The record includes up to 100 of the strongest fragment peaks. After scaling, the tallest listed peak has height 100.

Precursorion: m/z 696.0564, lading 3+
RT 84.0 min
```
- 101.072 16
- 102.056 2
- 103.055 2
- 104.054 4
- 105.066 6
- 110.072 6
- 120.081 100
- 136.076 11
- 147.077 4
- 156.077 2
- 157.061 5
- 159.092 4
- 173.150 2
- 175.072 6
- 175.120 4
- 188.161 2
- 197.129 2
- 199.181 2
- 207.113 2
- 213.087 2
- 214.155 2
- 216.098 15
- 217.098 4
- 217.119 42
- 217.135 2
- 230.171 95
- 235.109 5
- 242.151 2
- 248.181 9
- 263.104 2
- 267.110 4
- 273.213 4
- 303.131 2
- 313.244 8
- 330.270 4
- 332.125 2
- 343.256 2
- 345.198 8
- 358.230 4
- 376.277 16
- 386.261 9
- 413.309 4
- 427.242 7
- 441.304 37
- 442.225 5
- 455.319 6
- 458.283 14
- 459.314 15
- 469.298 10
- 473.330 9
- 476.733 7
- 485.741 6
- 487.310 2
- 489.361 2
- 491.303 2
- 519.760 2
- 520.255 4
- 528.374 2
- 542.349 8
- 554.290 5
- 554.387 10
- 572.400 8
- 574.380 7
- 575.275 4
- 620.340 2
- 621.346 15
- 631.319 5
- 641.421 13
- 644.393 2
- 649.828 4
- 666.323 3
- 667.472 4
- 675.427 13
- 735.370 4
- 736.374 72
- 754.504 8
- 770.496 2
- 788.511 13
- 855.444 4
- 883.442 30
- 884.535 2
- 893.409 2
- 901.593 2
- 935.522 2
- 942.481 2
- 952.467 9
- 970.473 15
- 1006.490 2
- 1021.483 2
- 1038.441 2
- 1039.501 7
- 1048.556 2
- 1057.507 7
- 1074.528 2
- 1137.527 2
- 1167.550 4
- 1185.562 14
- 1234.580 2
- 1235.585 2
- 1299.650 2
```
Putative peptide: (tmt)-DLYDFSSQLLTK(tmt)PT (99%)
Share of listed intensity explained: 72%; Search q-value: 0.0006; Protein match: WD repeat-containing protein 18 (WDR18, I3JA47); Neutral mass: 2085.147 Da; Residues the ladder does not order: P13-T14
Fragment assignments:
217.119,y(2)+
574.380,y(3)+
675.427,y(4)+
788.511,y(5)+
901.593,y(6)+
345.198,b(1)+
458.283,b(2)+
621.346,b(3)+
736.374,b(4)+
883.442,b(5)+
970.473,b(6)+
1057.507,b(7)+
1185.562,b(8)+
935.522,b(12)++
102.056,y(1)-H2O+
770.496,y(5)-H2O+
952.467,b(6)-H2O+
1039.501,b(7)-H2O+
1167.550,b(8)-H2O+
855.444,a(5)+
942.481,a(6)+
147.077,internal-SS-CO
157.061,internal-SS-H2O
175.072,internal-SS
207.113,internal-FS-CO
214.155,internal-QL-CO
216.098,internal-SQ
217.098,internal-FS-H2O
235.109,internal-FS
242.151,internal-QL
263.104,internal-DF
303.131,internal-SSQ
441.304,internal-TK(tmt)-H2O
455.319,internal-K(tmt)P
459.314,internal-TK(tmt)
554.387,internal-LTK(tmt)-H2O
572.400,internal-LTK(tmt)
101.072,immonium Q
120.081,immonium F
136.076,immonium Y
230.171,cleaved tag

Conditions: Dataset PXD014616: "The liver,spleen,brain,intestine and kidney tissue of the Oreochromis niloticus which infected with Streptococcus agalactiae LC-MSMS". Source species: Oreochromis niloticus niloticus. The digesting enzyme was trypsin. Fragment spectra were generated by HCD and measured on Q Exactive.